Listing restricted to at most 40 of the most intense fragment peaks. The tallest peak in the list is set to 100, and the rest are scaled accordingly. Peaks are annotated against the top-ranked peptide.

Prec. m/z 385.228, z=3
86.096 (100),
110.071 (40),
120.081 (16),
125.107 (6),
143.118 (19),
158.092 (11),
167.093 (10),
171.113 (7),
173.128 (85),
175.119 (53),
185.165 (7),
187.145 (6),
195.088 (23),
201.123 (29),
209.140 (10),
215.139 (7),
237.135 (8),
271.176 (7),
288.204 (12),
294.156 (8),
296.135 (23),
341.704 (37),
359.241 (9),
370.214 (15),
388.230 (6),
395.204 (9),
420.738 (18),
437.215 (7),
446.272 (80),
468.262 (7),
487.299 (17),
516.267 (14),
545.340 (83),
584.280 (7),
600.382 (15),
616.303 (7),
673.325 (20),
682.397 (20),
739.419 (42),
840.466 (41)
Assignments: y1 +R = 175.12, y2 +I = 288.20, y3 +A = 359.24, y4 +S = 446.27, y5 +V = 545.34, y6 +H = 682.40, y6 2+ = 341.70, y7 +G = 739.42, y7 2+ = 370.21, y8 +T = 840.47, y8 2+ = 420.74, b2 +LS = 201.12, y1-NH3 = 158.09, y2-NH3 = 271.18, a2 = 173.13, int GH-CO = 167.09, int LT-CO = 187.15, int GH = 195.09, int HV-CO = 209.14, int LT = 215.14, int HV = 237.14, int GHV = 294.16, int TGH = 296.14, int TGHV = 395.20, L/I immonium = 86.10, H immonium = 110.07
Match: LSLTGHVSAIR
How sure: confident
Close rivals: nothing close
Modifications: none | Formula: C50H88N16O15 | Calculated monoisotopic mass: 1152.6615 Da | Intensity explained: 84%

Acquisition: The origin of the sample is Toxoplasma gondii ME49. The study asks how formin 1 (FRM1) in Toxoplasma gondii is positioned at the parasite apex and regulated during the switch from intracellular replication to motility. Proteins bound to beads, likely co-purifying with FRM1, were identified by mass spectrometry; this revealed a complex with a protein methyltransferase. Sample details: strain: ME49; extract: in-gel tryptic digest. Peptides were generated by digestion with trypsin. The measurements were made on Orbitrap Eclipse.